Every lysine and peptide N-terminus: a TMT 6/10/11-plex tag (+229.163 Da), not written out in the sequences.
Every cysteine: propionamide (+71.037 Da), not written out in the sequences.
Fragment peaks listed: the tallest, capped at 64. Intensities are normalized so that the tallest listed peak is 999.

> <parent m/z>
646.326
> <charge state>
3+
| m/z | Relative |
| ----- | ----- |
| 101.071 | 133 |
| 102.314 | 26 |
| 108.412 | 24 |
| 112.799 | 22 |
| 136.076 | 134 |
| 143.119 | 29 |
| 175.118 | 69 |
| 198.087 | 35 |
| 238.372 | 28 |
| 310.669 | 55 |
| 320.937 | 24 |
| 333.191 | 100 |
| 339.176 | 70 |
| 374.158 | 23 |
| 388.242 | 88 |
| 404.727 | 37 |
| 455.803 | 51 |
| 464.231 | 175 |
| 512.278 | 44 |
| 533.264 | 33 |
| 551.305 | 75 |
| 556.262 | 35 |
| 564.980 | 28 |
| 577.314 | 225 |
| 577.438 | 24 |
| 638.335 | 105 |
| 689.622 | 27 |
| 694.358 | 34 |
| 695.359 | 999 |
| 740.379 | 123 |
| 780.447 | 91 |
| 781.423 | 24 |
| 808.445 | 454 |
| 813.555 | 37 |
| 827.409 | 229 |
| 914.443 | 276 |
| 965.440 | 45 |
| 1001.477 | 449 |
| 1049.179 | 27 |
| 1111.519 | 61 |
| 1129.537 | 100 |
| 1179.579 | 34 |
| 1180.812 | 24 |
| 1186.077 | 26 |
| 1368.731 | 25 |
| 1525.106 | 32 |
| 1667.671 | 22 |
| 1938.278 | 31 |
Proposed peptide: SAYSGLQSSSYLMSAR (99%)
Modified residues: only the fixed ones
Chemical formula: C80[13C]4H134N21[15N]O28S
Calculated mass: 1935.9563 Da
Intensity explained: 81%
Backbone bonds with an ion: 13 of 15
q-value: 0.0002
Taxon: Mus musculus
Peaks accounted for:
| m/z | ion |
|---|---|
| 695.36 | b5 |
| 808.45 | b6 |
| 1001.48 | y9 |
| 914.44 | y8 |
| 827.41 | y7 |
| 577.31 | y5 |
| 464.23 | y4 |
| 136.08 | imm(Y) |
| 101.07 | imm(Q) |
| 740.38 | y6 |
| 638.34 | b4 |
| 333.19 | y3 |
| 1129.54 | y10 |
| 780.45 | a6 |
| 388.24 | b2 |
| 551.31 | b3 |
| 175.12 | y1 |
| 1111.52 | y10-H2O |
| 556.26 | y10-H2O²⁺ |
| 1179.58 | b10-H2O |

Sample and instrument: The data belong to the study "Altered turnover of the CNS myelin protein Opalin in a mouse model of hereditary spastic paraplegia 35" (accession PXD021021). Sampled organism(s): Mus musculus. Myelin purified from brain by sucrose gradient; acetone precipitation, DTT reduction, acrylamide alkylation, trypsin digestion, TMTsixplex labelling, OFFGEL fractionation (12 fractions), StageTip desalting; Easy-nLC C18 60 min gradient, Orbitrap Velos HCD top10. For digestion, trypsin was used. Mass spectrometer used: LTQ Orbitrap Velos. Charge deconvolution was applied to those fragments whose charge was readable.